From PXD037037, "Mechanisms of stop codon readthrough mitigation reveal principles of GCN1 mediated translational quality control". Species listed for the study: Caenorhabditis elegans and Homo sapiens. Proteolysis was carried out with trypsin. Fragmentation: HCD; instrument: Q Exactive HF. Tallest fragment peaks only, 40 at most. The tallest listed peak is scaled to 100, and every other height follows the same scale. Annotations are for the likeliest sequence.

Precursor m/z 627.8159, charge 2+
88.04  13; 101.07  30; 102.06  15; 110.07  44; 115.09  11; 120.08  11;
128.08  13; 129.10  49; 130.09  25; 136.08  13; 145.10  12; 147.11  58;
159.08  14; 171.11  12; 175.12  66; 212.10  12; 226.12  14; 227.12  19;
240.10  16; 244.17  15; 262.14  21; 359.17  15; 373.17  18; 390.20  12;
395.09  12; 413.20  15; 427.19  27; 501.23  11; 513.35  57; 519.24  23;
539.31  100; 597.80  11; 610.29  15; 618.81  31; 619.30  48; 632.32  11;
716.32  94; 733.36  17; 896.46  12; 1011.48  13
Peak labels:
175.12 → y1
539.31 → y4
896.46 → y7
1011.48 → y8
359.17 → b3
716.32 → b6
427.19 → b7²⁺
227.12 → b2-NH3
618.81 → p-H2O²⁺
619.30 → p-NH3²⁺
88.04 → imm(D)
102.06 → imm(E)
110.07 → imm(H)
Candidate: SRDELDHLNR (prob. 0.99)
PTMs: none; Calculated monoisotopic mass: 1253.6113 Da; Mass error: +4.8 ppm; Intensity explained: 48%; Cleavages seen: 5 of 9; Precursor neutral mass: 1253.617 Da; Residues whose order the peaks leave open: S1-R2, E4-D6, L8-N9